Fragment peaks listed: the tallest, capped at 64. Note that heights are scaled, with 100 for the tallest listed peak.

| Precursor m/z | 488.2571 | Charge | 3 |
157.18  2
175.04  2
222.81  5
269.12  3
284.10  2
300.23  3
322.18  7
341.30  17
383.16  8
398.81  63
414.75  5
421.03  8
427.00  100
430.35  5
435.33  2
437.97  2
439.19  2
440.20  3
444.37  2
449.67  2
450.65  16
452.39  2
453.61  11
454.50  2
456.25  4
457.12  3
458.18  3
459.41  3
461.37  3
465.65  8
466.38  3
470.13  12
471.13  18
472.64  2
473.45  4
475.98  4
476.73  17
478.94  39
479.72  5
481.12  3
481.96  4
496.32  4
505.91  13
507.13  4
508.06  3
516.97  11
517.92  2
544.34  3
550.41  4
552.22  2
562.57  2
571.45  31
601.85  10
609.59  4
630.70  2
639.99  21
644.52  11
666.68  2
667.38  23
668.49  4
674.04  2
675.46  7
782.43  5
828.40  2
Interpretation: LAHMVDDK[Carbamidomethyl]LHAR - 0.65; LAHMVDDKLH[Carbamidomethyl]AR - 0.05; something else - 0.30
Labelled peaks (first sequence): 175.04 y1, 322.18 b3, 341.30 y5++, 383.16 y3, 398.81 y6++, 427.00 y10+++, 450.65 y11+++, 456.25 y7++, 496.32 y4, 505.91 y8++, 552.22 b5, 571.45 y9++, 639.99 y10++, 667.38 b6, 668.49 b6 iso1, 675.46 y11++, 782.43 b7

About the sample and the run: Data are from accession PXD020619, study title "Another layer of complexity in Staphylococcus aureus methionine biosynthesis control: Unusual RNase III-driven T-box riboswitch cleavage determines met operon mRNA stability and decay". The analysed material came from Staphylococcus aureus subsp. aureus str. Newman. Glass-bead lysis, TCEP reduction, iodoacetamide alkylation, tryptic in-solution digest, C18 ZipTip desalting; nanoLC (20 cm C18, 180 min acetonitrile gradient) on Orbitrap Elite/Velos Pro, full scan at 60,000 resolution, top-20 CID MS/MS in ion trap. Recorded for this sample: strain: Newman; material: cells; medium: chemically defined medium without methionine; treatment: methionine addition after methionine deprivation; dose: 10 mM methionine; time: 240 min after methionine addition; method: Orbitrap Elite, label-free. Digestion: trypsin. Spectra were acquired by CID fragmentation. Fragment m/z values are accurate only to about 0.5.